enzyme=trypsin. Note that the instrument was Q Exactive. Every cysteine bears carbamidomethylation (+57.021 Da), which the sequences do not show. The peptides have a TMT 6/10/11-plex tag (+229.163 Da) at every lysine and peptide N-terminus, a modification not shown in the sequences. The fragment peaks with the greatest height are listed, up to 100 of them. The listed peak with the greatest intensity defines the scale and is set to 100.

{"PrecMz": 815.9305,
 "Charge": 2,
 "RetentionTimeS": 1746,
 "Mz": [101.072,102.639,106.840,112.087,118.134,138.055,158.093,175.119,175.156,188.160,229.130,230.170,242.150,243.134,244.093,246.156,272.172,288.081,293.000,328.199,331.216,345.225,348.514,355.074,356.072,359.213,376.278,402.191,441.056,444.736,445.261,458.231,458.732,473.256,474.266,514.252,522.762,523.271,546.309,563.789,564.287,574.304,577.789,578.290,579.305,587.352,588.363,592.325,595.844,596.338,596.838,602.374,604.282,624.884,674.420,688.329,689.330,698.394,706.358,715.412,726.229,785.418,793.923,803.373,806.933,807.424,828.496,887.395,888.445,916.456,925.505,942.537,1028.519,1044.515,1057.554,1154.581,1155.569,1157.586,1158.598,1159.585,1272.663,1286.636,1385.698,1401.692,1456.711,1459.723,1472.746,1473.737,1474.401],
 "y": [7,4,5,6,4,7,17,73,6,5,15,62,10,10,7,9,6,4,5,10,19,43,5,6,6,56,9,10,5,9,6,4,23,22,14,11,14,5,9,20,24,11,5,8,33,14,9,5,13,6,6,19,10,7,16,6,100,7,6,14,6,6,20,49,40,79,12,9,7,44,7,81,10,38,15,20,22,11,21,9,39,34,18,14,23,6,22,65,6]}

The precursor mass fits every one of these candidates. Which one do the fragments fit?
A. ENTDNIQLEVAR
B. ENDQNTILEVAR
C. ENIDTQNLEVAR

A

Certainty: confident
Labelled peaks:
175.119: y1 +R
246.156: y2 +A
345.225: y3 +V
474.266: y4 +E
587.352: y5 +L
715.412: y6 +Q
828.496: y7 +I
942.537: y8 +N
1057.554: y9 +D
1272.663: y11 +NT
359.213: b1 +E
473.256: b2 +N
574.304: b3 +T
689.330: b4 +D
803.373: b5 +N
916.456: b6 +I
1044.515: b7 +Q
1286.636: b9 +LE
1385.698: b10 +V
158.093: y1-NH3
229.130: y2-NH3
328.199: y3-NH3
925.505: y8-NH3
331.216: a1
445.261: a2
546.309: a3
806.933: p-H2O^2
807.424: p-NH3^2
242.150: int(IQ)
243.134: int(LE)
101.072: imm(Q)
112.087: imm(R-NH3)
230.170: whole tag